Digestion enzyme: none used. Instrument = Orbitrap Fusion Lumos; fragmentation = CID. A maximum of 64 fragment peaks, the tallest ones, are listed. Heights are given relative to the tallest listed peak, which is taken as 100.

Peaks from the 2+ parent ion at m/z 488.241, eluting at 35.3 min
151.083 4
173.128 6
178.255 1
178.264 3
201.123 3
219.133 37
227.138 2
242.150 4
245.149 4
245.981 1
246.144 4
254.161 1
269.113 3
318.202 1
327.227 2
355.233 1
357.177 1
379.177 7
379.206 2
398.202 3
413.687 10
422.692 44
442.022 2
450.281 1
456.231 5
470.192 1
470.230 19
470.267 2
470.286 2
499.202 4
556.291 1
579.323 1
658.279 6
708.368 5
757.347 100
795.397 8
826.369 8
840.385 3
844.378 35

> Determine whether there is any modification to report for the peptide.
No, none.

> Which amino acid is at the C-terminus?
L/I (leucine or isoleucine).

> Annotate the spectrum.
y2+ +SL = 219.133; y3+ +V = 318.202; b2+ +RP = 254.161; b6+ = 658.279; b7+ +V = 757.347; b7++ = 379.177; b8+ +S = 844.378; b8++ = 422.692; y2-H2O+ = 201.123; b8-H2O+ = 826.369; b8-H2O++ = 413.687

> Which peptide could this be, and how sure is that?
RPSDSDVSL
Confidence: very strong

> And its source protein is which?
Voltage-dependent L-type calcium channel subunit beta-1 (CACNB1, Q02641), residues 66 to 74; number of other genes with the same peptide: 2.

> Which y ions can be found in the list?
y2 and y3.